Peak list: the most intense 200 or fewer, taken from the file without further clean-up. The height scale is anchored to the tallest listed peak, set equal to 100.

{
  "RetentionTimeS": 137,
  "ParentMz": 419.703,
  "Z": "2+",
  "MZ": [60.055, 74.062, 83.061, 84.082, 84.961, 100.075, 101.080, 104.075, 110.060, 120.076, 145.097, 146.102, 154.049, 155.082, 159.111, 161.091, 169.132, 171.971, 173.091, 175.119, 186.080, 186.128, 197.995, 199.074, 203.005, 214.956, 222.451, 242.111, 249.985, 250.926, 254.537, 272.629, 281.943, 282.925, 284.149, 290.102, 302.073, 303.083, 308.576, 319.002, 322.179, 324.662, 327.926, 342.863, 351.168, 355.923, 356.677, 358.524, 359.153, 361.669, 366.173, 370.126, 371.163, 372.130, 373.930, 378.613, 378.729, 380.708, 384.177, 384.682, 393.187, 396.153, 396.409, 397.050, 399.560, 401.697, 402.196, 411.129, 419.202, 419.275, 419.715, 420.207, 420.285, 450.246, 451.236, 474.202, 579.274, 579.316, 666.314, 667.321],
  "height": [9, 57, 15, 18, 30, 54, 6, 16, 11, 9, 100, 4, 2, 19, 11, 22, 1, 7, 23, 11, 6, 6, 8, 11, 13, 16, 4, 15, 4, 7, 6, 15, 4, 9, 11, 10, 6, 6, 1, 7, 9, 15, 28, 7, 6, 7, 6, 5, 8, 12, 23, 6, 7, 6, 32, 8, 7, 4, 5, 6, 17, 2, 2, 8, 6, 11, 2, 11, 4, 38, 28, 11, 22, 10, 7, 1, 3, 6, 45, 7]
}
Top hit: ATSEQFR (confidence 70%)
Ion assignments: {"145.097": "a2", "666.314": "y5", "173.091": "b2", "155.082": "b2-18", "324.662": "y5-18^2", "242.111": "b3-18", "175.119": "y1", "450.246": "y3", "371.163": "b4-18", "667.321": "y5 iso1", "146.102": "a2 iso1"}

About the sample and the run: The biological source of the sample is Brassica oleracea var. italica. Protein extraction, Bradford quantification, in-gel/trypsin digestion; peptides separated on Agilent AdvanceBio Peptide Mapping column (water/acetonitrile/formic acid gradient) with Agilent 1290 HPLC coupled to 6550 iFunnel Q-TOF, ESI MS/MS. Protease: trypsin. The instrument was 6550 iFunnel Q-TOF LC/MS, and the fragmentation method was HCD.